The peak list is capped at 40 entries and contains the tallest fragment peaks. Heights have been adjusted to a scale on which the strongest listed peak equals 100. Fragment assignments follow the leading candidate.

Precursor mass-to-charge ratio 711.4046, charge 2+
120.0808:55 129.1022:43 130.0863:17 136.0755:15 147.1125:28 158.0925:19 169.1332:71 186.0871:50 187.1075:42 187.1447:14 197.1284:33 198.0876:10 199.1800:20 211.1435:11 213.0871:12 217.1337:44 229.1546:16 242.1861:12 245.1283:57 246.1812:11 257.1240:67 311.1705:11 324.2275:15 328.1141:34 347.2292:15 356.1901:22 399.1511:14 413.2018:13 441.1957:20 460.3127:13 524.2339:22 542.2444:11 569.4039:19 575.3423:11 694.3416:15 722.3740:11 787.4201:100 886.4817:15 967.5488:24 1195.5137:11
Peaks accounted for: 147.1125 = y_1, 246.1812 = y_2, 569.4039 = y_5, 967.5488 = y_9, 186.0871 = b_2, 257.1240 = b_3, 356.1901 = b_4, 129.1022 = y_1-H2O, 130.0863 = y_1-NH3, 229.1546 = y_2-NH3, 158.0925 = a_2, 324.2275 = PLL internal, 399.1511 = PDGE internal
Leading candidate: NAAVVPDGEPLLVK (firm)
Molecular formula: C64H108N16O20 | Theoretical neutral mass: 1420.7926 Da | Intensity explained: 33% | Bonds covered: 7 of 13 | Observed mass: 1420.795 Da | Stretches of unproven order: N1-A2, P6-E9, P10-L12

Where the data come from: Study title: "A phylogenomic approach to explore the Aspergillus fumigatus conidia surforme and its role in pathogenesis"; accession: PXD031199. Conditions of this sample: material: conidial surface peptides (trypsin shaving); medium: potato dextrose agar. The sample was digested using trypsin. Instrument of acquisition: Q Exactive HF.